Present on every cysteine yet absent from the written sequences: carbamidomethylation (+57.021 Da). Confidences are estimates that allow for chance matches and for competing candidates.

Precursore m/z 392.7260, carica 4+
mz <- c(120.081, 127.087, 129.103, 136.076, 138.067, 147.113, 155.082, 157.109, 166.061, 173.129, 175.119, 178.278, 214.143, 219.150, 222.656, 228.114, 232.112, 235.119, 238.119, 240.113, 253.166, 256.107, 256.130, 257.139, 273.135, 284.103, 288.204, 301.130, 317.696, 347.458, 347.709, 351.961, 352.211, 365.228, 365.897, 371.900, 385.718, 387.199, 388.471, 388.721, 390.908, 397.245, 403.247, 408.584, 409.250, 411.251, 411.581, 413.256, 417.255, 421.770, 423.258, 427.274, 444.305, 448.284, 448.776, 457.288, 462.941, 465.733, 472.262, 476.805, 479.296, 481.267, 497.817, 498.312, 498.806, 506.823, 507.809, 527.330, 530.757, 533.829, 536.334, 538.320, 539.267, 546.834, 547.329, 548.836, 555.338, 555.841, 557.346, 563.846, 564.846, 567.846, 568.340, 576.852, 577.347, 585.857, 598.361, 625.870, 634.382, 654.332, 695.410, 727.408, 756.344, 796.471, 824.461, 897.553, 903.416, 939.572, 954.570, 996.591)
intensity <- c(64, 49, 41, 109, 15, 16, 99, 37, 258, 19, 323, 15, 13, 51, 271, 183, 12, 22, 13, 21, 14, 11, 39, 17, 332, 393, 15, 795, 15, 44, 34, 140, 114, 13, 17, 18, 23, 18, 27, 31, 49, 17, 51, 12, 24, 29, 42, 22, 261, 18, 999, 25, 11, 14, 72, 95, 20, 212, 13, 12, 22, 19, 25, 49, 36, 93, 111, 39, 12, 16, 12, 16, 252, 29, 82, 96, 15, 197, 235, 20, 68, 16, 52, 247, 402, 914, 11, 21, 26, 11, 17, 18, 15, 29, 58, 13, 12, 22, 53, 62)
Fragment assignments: 175.119 y1 +R | 444.305 y3 +IR | 222.656 y3^2+ | 365.228 y5^2+ +RE | 421.770 y6^2+ +L | 457.288 y7^2+ +A | 506.823 y8^2+ +V | 557.346 y9^2+ +T | 371.900 y9^3+ | 585.857 y10^2+ +G | 390.908 y10^3+ | 634.382 y11^2+ +P | 423.258 y11^3+ | 317.696 y11^4+ | 351.961 y12^4+ +H | 301.130 b2 +YH | 157.109 y1-H2O | 427.274 y3-NH3 | 214.143 y3-NH3^2+ | 555.338 y4-H2O | 413.256 y6-NH3^2+ | 448.284 y7-H2O^2+ | 448.776 y7-NH3^2+ | 497.817 y8-H2O^2+ | 498.312 y8-NH3^2+ | 548.836 y9-NH3^2+ | 576.852 y10-H2O^2+ | 577.347 y10-NH3^2+ | 625.870 y11-NH3^2+ | 273.135 a2 | 388.471 precursor-NH3^4+ | 127.087 int. PG-CO | 155.082 int. PG | 235.119 int. HP | 238.119 int. PGT-H2O | 256.130 int. PGT | 136.076 immonium Y | 352.211 y12^4+ M+1 | 388.721 precursor-NH3^4+ M+1
First choice: YHPGTVALREIRR
Match confidence: confident, 99%
Mods: none | Precursor mass error: +0.4 ppm | Share of listed intensity explained: 64% | Cleavages seen: 10 of 12 | Protein's organism: Mus musculus

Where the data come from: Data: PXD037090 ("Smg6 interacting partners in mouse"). Species of origin: Mus musculus. Experimental condition: material: chromatoid body from testis; genotype: control (Smg6 floxed, Ngn3-Cre negative); extract: DDX4 immunoprecipitation (chromatoid body isolation). Proteolysis was carried out with trypsin. These are HCD spectra acquired on LTQ Orbitrap Elite.